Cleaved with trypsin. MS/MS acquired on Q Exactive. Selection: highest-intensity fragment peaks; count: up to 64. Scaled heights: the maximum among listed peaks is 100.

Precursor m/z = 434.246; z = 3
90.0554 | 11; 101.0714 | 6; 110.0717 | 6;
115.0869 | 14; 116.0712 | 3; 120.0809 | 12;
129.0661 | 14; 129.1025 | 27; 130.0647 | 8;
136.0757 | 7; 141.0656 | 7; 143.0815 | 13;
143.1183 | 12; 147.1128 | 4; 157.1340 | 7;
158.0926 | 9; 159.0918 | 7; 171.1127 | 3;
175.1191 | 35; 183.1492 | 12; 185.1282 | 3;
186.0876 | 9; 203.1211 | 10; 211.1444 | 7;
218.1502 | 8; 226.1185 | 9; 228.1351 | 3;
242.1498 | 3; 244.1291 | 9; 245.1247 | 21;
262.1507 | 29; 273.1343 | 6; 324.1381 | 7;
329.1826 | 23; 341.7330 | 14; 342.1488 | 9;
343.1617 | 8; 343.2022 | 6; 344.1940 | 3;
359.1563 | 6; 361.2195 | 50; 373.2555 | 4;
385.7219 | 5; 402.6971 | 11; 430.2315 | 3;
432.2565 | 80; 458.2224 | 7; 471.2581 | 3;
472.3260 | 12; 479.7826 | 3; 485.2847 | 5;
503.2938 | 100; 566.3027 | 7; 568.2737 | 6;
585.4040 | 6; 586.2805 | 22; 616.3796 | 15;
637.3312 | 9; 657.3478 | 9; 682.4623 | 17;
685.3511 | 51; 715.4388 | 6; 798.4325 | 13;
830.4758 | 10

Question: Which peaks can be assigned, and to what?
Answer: 175.1191 = y1 +R; 262.1507 = y2 +S; 361.2195 = y3 +V; 432.2565 = y4 +A; 503.2938 = y5 +A; 616.3796 = y6 +L; 715.4388 = y7 +V; 830.4758 = y8 +D; 479.7826 = y9 2+ +K; 129.0661 = b2 +AG; 228.1351 = b3 +V; 343.1617 = b4 +D; 471.2581 = b5 +K; 586.2805 = b6 +D; 685.3511 = b7 +V; 798.4325 = b8 +L; 158.0926 = y1-NH3; 245.1247 = y2-NH3; 344.1940 = y3-NH3; 485.2847 = y5-H2O; 568.2737 = b6-H2O; 101.0714 = a2; 115.0869 = int AA-CO; 143.0815 = int AA; 143.1183 = int AV-CO; 157.1340 = int LA-CO; 171.1127 = int AV; 185.1282 = int LA; 242.1498 = int AAV; 244.1291 = int DK; 329.1826 = int AAVS; 359.1563 = int DKD; 458.2224 = int VDKD

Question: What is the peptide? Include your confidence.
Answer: AGVDKDVLAAVSR (confidence 99%)

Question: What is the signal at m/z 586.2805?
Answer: The signal at m/z 586.2805 corresponds to b6, namely the first 6 residues (AGVDKD), charge 1+.

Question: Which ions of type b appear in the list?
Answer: b2, b3, b4, b5, b6, b7 and b8.

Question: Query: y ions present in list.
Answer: y1, y2, y3, y4, y5, y6, y7, y8 and y9.

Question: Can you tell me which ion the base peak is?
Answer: Identity of m/z 503.2938: y5 - the last 5 residues (AAVSR), charge 1+.